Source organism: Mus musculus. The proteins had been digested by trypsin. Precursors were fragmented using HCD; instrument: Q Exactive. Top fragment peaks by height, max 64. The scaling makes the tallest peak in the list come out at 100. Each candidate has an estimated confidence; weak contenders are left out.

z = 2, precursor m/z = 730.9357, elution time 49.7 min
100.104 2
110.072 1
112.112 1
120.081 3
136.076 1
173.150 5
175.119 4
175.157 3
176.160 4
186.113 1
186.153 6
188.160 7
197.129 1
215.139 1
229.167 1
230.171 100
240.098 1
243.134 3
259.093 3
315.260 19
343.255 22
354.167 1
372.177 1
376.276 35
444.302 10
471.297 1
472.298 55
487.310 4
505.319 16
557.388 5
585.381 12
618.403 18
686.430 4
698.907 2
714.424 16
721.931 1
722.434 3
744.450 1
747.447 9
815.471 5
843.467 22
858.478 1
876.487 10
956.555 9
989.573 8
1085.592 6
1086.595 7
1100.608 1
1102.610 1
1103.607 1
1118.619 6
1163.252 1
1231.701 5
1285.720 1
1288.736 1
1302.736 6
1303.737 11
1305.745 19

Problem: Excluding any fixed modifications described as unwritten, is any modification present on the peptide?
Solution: Yes, namely a TMT 6/10/11-plex tag on the N-terminus and a TMT 6/10/11-plex tag on K8.

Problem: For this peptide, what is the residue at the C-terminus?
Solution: Lysine (K).

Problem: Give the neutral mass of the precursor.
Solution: 1459.857 Da; that is (m/z − 1.00728) times 2.

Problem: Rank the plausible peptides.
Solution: [+229.1629]-LEIEELEK[+229.1629] 99%

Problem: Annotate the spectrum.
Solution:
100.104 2 none
110.072 1 none
112.112 1 none
120.081 3 none
136.076 1 none
173.150 5 none
175.119 4 none
175.157 3 none
176.160 4 none
186.113 1 none
186.153 6 none
188.160 7 none
197.129 1 none
215.139 1 internal EI-CO
229.167 1 none
230.171 100 whole tag
240.098 1 none
243.134 3 internal EI
259.093 3 internal EE
315.260 19 a1
343.255 22 b1
354.167 1 internal EIE-H2O
372.177 1 internal EIE
376.276 35 y1
444.302 10 a2
471.297 1 none
472.298 55 b2
487.310 4 y2-H2O
505.319 16 y2
557.388 5 a3
585.381 12 b3
618.403 18 y3
686.430 4 a4
698.907 2 none
714.424 16 b4
721.931 1 p-H2O^2
722.434 3 none
744.450 1 none
747.447 9 y4
815.471 5 a5
843.467 22 b5
858.478 1 y5-H2O
876.487 10 y5
956.555 9 b6
989.573 8 y6
1085.592 6 b7
1086.595 7 b7 M+1
1100.608 1 y7-H2O
1102.610 1 none
1103.607 1 none
1118.619 6 y7
1163.252 1 none
1231.701 5 none
1285.720 1 none
1288.736 1 none
1302.736 6 none
1303.737 11 none
1305.745 19 none

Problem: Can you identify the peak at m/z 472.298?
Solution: For m/z 472.298, the assignment is b2: the first 2 residues (LE), charge 1+.